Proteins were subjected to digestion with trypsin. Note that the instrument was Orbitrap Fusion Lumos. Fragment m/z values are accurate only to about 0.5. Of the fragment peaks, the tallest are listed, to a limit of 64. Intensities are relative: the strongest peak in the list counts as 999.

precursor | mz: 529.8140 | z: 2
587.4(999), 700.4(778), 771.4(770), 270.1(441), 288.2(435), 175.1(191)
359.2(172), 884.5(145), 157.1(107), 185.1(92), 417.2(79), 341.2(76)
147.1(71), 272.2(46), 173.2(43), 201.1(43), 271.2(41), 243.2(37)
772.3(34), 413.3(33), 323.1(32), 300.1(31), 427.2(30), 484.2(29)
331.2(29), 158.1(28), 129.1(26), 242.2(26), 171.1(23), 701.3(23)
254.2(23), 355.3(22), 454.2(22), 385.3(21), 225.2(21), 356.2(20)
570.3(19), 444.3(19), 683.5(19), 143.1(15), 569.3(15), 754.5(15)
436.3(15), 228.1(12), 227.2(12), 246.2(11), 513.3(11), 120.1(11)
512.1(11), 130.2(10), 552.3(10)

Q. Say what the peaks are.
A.
a2: 147.1
b2-H2O or y1-H2O: 157.1
b2 or y1: 175.1
b3-H2O or y2-H2O: 270.1
y2: 288.2
a4: 331.2
b4-H2O: 341.2
b4: 359.2
y3: 417.2
b5-H2O: 454.2
y5: 587.4
y6: 700.4
y6 13C: 701.3
y7: 771.4
y7 13C: 772.3
b9 or y8: 884.5

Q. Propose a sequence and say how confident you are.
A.
* SSLALGLELR	99%